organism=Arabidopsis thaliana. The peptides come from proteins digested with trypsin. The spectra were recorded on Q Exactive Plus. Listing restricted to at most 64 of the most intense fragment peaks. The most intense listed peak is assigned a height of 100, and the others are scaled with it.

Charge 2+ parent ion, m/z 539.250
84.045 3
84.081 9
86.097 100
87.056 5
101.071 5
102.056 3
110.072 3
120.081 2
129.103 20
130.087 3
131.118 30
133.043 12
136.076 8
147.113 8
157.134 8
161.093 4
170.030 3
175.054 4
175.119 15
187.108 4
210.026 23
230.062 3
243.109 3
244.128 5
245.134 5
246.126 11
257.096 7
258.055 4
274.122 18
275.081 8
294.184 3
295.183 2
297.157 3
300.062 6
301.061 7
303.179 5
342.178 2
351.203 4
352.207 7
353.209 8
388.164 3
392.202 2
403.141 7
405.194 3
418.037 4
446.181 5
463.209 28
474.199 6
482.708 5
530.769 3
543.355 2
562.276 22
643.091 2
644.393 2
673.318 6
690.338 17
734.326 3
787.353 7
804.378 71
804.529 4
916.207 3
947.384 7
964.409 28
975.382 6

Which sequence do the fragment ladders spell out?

In neutral form, the 2+ precursor at m/z 539.250 has a mass of 1076.485 Da.

With water plus a proton (19.018) as the starting point, the y ladder from the C-terminus reads:
y1 175.119: +156.101 = R
y2 303.179: +128.060 = Q
y3 463.209: +160.030 = C(+57.02)
y4 562.276: +99.067 = V
y5 690.338: +128.062 = Q
y6 804.378: +114.040 = N
y7 964.409: +160.031 = C(+57.02)
Taking the last y ion from MH+ leaves 113.08 = L/I

Start at 1.007 (a proton) and follow the b series from the N-terminus:
b2 274.122: +273.115 = a gap (could be C(+57.02) + L/I, or S + W, in either order)
b3 388.164: +114.042 = N

Match = IC[+57.0215]NQVC[+57.0215]QR, mass (calc.) = 1076.486 Da. The steps do not tell L from I, so the letters chosen there are not shown by the ladders.

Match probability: 0.99
Ions assigned:
86.097 → imm L/I
804.378 → y6
463.209 → y3
964.409 → y7
562.276 → y4
274.122 → b2
690.338 → y5
175.119 → y1
133.043 → imm C(cam)
246.126 → a2
275.081 → internal C[+57.0215]N
403.141 → internal C[+57.0215]NQ
787.353 → y6-NH3
947.384 → y7-NH3
474.199 → y7-NH3++
303.179 → y2
87.056 → imm N
482.708 → y7++
446.181 → y3-NH3
101.071 → imm Q
388.164 → b3
84.045 → imm Q-NH3
243.109 → internal NQ
342.178 → internal NQV